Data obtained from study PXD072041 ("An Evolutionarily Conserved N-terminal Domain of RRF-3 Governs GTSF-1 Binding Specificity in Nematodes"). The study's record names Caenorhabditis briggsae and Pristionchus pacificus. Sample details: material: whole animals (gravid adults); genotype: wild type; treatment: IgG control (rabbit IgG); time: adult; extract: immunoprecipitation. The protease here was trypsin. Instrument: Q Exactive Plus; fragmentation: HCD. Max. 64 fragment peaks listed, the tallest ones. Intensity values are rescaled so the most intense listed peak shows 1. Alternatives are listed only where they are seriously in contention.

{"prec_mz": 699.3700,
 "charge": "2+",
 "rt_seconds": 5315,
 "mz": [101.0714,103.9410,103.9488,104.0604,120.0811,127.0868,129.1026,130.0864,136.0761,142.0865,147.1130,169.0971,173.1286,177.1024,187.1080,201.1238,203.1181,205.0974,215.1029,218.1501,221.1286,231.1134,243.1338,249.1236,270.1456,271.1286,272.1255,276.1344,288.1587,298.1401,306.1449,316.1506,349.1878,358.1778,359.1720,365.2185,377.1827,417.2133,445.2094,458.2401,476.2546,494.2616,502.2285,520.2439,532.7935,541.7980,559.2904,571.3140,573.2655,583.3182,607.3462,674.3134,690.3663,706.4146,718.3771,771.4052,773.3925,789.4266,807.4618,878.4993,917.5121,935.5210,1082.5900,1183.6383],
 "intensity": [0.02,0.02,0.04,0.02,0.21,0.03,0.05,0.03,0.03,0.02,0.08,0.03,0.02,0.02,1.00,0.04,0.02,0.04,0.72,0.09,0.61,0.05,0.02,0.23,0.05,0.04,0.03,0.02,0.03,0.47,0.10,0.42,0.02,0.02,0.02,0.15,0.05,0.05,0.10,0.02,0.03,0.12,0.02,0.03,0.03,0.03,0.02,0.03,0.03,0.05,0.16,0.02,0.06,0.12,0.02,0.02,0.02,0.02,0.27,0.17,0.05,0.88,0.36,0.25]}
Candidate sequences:
#1 DVTFGATVLEFAK: confident, 99%
Mods: none | Calculated mass: 1396.7238 Da | Precursor mass error: +1.2 ppm | Intensity explained: 92% | Cleavages seen: 11 of 12 | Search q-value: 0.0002 | From protein: Uncharacterized protein (WBGene00104946, A0A8R1YFW3) | Position in protein: 3199-3211 | Taxon: Pristionchus pacificus | Measured neutral mass: 1396.725 Da | Order not shown by the fragments: D1-V2
Peak assignments:
immonium F 120.0811
y1-H2O 129.1026
y1-NH3 130.0864
y1 147.1130
FG-CO internal 177.1024
a2 187.1080
y2-NH3 201.1238
FG internal 205.0974
b2 215.1029
y2 218.1501
TF-CO internal 221.1286
TF-H2O internal 231.1134
LE internal 243.1338
TF internal 249.1236
FGA internal 276.1344
a3 288.1587
b3-H2O 298.1401
TFG internal 306.1449
b3 316.1506
y3 365.2185
TFGA internal 377.1827
b4-H2O 445.2094
y4-H2O 476.2546
y4 494.2616
b5-H2O 502.2285
b5 520.2439
y10-H2O^2 532.7935
y10^2 541.7980
b6-H2O 573.2655
y11-H2O^2 583.3182
y5 607.3462
b7-H2O 674.3134
precursor-H2O^2 690.3663
y6 706.4146
y7 807.4618
y8 878.4993
y9-H2O 917.5121
y9 935.5210
y10 1082.5900
y11 1183.6383